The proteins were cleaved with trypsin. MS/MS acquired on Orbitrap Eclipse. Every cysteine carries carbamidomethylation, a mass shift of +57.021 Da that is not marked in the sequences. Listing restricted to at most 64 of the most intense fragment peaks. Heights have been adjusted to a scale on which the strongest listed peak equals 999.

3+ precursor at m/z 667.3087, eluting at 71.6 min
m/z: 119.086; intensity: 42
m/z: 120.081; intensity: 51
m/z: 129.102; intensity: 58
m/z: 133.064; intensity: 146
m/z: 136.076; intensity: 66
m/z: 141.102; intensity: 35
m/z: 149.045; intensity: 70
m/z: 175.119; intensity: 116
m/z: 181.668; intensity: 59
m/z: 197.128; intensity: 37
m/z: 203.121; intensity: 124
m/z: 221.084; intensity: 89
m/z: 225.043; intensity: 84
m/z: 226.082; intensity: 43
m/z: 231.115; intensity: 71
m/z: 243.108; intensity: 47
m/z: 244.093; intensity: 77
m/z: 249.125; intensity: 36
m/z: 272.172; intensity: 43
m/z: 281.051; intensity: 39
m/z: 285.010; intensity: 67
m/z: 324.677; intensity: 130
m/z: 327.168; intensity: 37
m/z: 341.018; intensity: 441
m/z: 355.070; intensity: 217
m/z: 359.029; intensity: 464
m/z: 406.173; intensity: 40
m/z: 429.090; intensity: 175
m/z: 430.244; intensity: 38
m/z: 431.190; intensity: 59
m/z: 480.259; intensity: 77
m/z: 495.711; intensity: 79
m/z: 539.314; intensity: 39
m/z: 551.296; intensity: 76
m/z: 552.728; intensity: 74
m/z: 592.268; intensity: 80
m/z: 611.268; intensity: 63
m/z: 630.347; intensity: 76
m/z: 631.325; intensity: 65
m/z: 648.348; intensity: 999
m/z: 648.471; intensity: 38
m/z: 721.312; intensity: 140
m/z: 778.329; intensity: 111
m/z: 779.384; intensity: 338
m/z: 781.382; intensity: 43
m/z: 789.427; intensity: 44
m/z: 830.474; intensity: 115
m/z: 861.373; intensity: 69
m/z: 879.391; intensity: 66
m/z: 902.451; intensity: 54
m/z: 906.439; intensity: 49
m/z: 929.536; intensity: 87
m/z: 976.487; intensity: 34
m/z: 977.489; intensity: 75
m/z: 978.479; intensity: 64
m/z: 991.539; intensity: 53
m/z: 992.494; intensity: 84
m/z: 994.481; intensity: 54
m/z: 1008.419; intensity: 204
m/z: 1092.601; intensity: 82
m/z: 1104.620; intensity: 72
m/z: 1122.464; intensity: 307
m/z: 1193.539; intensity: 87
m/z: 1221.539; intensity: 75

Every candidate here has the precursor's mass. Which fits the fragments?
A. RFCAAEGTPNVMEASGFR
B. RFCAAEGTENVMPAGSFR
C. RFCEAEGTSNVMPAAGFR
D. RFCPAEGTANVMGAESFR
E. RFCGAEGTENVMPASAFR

(E)

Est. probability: 99%
Labelled peaks:
y_1 175.12
y_4 480.26
y_5 551.30
y_6 648.35
y_6^2 324.68
y_7 779.38
y_9 992.49
b_5 592.27
b_6 721.31
b_7 778.33
b_8 879.39
b_9 1008.42
b_10 1122.46
b_11 1221.54
b_11^2 611.27
y_6-H2O 630.35
y_6-NH3 631.33
b_8-H2O 861.37
b_8-H2O^2 431.19
b_9-H2O^2 495.71
b_10-H2O^2 552.73
a_11 1193.54
internal VM-CO 203.12
internal EN-H2O 226.08
internal VM 231.12
internal EN 244.09
internal PASA 327.17
immonium F 120.08